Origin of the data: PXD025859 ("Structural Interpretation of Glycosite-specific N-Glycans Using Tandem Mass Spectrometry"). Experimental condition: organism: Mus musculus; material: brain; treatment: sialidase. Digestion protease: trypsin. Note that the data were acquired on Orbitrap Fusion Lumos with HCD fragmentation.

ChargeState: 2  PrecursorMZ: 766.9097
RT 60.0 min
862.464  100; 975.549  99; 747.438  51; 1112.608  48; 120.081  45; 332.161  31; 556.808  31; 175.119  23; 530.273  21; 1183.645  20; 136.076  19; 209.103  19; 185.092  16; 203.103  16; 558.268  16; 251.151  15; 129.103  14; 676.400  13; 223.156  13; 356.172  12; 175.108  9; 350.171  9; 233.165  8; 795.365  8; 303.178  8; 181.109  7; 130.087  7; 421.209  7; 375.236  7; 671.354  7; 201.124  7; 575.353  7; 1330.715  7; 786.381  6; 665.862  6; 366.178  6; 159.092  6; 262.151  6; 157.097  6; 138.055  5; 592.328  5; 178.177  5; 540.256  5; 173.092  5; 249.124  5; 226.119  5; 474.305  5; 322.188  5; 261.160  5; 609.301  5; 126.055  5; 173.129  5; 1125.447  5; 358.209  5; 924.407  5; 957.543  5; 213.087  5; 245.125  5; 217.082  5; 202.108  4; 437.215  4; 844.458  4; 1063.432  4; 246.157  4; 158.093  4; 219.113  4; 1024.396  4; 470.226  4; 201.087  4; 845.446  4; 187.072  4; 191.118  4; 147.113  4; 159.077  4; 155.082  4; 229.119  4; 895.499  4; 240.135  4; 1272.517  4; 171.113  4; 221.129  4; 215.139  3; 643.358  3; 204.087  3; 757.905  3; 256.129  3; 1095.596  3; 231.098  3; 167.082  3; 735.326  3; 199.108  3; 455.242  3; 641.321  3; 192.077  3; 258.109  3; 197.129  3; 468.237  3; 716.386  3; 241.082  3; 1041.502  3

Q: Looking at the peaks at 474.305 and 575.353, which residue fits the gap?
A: The gap amounts to 101.048; the matching residue is threonine (T) at residue mass 101.048.

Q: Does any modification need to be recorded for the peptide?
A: No, none to report.

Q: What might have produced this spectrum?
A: TTFAHLDATTVLSR
Match confidence: confident

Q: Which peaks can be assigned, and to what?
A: imm F = 120.08 | int AT-H2O = 155.08 | y1-NH3 = 158.09 | int DA-CO = 159.08 | int AT = 173.09 | int TV-CO = 173.13 | a2 = 175.11 | y1 = 175.12 | int AH-CO = 181.11 | b2-H2O = 185.09 | int DA = 187.07 | int FA-CO = 191.12 | int TV = 201.12 | b2 = 203.10 | int AH = 209.10 | int FA = 219.11 | int TF-CO = 221.13 | int HL-CO = 223.16 | int LD = 229.12 | y2-NH3 = 245.13 | int TF = 249.12 | int HL = 251.15 | y2 = 262.15 | int AHL = 322.19 | b3-H2O = 332.16 | b3 = 350.17 | int FAH = 356.17 | y3-NH3 = 358.21 | int HLD = 366.18 | y3 = 375.24 | b4 = 421.21 | int AHLD = 437.22 | y4 = 474.31 | a5 = 530.27 | b5-H2O = 540.26 | y10^2 = 556.81 | b5 = 558.27 | y5 = 575.35 | y11^2 = 592.33 | a6 = 643.36 | y12^2 = 665.86 | b6 = 671.35 | y6 = 676.40 | y13^2 = 716.39 | y7 = 747.44 | p-H2O^2 = 757.91 | b7 = 786.38 | y8-H2O = 844.46 | y8-NH3 = 845.45 | y8 = 862.46 | y9-H2O = 957.54 | y9 = 975.55 | b10-H2O = 1041.50 | y10 = 1112.61 | y11 = 1183.65 | y12 = 1330.72

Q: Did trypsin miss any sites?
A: No missed sites.